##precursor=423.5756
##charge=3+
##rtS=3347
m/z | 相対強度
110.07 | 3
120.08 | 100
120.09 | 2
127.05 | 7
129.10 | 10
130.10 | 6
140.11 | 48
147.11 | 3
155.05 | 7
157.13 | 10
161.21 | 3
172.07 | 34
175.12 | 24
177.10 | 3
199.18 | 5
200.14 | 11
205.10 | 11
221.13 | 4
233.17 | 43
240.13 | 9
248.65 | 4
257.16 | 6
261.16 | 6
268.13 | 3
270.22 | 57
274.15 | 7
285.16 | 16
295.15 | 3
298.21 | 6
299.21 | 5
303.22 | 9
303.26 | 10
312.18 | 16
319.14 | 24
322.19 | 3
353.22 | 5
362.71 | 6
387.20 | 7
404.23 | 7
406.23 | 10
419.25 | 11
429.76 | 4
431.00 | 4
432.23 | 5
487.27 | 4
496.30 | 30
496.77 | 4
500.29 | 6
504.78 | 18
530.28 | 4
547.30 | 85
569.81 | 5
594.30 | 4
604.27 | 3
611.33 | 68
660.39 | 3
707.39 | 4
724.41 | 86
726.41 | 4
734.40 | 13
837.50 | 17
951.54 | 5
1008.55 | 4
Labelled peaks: y1 +R (175.12), y2 +H (312.18), y3 +K[Propionyl] (496.30), y3^2 (248.65), y4 +D (611.33), y5 +L (724.41), y5^2 (362.71), y6 +I (837.50), y6^2 (419.25), y7 +N (951.54), y8 +G (1008.55), y8^2 (504.78), b2 +LF (261.16), b4 +GN (432.23), y2-NH3 (295.15), y4-NH3 (594.30), y5-NH3 (707.39), y9-NH3^2 (569.81), a2 (233.17), a4 (404.23), int GN (172.07), int FG-CO (177.10), int FG (205.10), int GNI (285.16), int FGN (319.14), int K[Propionyl]H (322.19), immonium H (110.07), immonium F (120.08)
Putative peptide: LFGNILDK[Propionyl]HR (confidence 90%)
Mods: propionylation on K8 | Chemical formula: C58H93N17O15 | Precursor mass error: +1.0 ppm | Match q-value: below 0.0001 | Protein's organism: Homo sapiens | Neutral mass: 1267.705 Da

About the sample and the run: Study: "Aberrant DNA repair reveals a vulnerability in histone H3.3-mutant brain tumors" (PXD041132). Organism of origin: Homo sapiens. The study asks how pediatric glioma histone H3.3 mutations (K27M, G34R, G34V) affect histone modifications alongside aberrant DNA repair. U2OS cells expressing SNAP-tagged wild-type or mutant H3.3 were extracted, and histone bands were profiled for post-translational modifications by label-free LC-MS/MS, with solvent blanks included. Experimental condition: strain: U2OS; material: cells (histone gel bands from total extract). The digest was prepared with trypsin. Spectra were acquired by HCD fragmentation; the instrument was Q Exactive HF.